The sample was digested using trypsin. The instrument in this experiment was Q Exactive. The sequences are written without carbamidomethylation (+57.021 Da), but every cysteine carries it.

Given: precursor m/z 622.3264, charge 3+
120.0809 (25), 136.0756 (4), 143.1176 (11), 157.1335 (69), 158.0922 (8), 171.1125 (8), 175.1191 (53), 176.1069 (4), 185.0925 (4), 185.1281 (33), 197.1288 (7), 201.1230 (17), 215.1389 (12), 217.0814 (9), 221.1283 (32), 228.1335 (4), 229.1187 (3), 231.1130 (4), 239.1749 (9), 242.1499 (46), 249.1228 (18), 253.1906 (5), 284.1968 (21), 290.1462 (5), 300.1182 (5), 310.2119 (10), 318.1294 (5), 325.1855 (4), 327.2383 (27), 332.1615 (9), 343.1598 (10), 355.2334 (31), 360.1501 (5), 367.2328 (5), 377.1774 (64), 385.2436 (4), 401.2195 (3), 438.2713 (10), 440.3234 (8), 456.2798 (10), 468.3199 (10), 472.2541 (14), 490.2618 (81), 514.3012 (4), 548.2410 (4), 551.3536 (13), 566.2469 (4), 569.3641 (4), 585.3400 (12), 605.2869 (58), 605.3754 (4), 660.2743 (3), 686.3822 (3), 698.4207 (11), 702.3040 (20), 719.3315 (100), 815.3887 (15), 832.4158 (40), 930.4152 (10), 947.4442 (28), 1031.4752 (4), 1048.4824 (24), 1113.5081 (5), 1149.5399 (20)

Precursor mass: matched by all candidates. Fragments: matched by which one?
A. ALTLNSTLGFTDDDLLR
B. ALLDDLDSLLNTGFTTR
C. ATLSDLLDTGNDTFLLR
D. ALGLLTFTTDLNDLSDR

Pick D, ALGLLTFTTDLNDLSDR. Matching the b and y ions to the spectrum gives 2 for A, 2 for B, 1 for C and 15 for D.

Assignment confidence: 99%
Marked peaks:
  120.0809 imm(F)
  143.1176 internal-LG-CO
  157.1335 a2
  158.0922 y1-NH3
  171.1125 internal-LG
  175.1191 y1
  185.1281 b2
  197.1288 internal-LT-H2O
  201.1230 internal-LS
  215.1389 internal-LT
  217.0814 internal-TD
  221.1283 internal-TF-CO
  228.1335 internal-LN
  229.1187 internal-DL
  231.1130 internal-TF-H2O
  242.1499 b3
  249.1228 internal-TF
  284.1968 internal-LGL
  290.1462 y2
  300.1182 internal-TTD-H2O
  318.1294 internal-TTD
  327.2383 a4
  343.1598 internal-DLN
  355.2334 b4
  360.1501 y3-NH3
  377.1774 y3
  385.2436 internal-GLLT
  440.3234 a5
  468.3199 b5
  472.2541 y4-H2O
  490.2618 y4
  551.3536 b6-H2O
  569.3641 b6
  605.2869 y5
  698.4207 b7-H2O
  702.3040 y6-NH3
  719.3315 y6
  815.3887 y7-NH3
  832.4158 y7
  930.4152 y8-NH3
  947.4442 y8
  1048.4824 y9
  1149.5399 y10